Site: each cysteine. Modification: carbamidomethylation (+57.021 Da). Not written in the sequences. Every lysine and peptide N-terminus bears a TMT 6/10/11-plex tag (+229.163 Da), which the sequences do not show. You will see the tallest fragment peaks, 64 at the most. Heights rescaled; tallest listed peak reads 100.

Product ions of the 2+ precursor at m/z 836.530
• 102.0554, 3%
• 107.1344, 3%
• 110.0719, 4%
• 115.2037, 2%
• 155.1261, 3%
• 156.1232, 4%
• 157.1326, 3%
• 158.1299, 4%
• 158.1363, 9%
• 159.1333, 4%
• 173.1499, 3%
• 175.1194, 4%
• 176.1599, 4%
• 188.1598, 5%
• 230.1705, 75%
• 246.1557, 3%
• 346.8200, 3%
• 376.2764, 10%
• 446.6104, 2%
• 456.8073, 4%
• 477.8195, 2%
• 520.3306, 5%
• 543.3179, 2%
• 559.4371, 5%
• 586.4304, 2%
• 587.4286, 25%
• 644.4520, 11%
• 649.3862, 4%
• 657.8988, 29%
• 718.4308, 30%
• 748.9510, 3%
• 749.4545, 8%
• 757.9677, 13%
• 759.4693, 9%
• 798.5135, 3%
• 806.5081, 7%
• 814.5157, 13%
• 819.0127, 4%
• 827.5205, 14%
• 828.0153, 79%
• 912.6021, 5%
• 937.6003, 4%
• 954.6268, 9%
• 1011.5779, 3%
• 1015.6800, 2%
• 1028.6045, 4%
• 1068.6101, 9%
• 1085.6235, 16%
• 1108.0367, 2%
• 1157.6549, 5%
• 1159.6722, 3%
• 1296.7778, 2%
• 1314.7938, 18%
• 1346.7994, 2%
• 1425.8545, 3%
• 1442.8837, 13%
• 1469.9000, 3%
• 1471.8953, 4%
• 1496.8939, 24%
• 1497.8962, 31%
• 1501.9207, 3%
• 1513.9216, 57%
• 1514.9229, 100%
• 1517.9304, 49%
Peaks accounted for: {"376.28": "y1 +K", "520.33": "y3 +GS", "718.43": "y5 +PT", "1028.60": "y8 +PGR", "1085.62": "y9 +G", "543.32": "y9(2+)", "587.43": "b1 +K", "644.45": "b2 +G", "954.63": "b5 +PGR", "477.82": "b5(2+)", "1296.78": "b9", "1011.58": "y8-NH3", "1068.61": "y9-NH3", "937.60": "b5-NH3", "559.44": "a1", "827.52": "precursor-H2O(2+)", "828.02": "precursor-NH3(2+)", "230.17": "tag ion"}
Call: KGPGRPTGSK
Estimated confidence: 99%
Formula: C65[13C]12H133N18[15N]3O19
Calculated mass: 1671.0400 Da
Bonds covered: 5 of 9
Order not fixed by the main ion series: P3-R5, P6-T7, G8-S9

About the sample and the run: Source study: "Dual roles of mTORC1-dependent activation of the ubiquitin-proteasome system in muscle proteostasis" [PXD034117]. The sample derives from Mus musculus. The sample: material: skeletal muscle. Enzyme used for proteolysis: trypsin. Spectra from Q Exactive HF.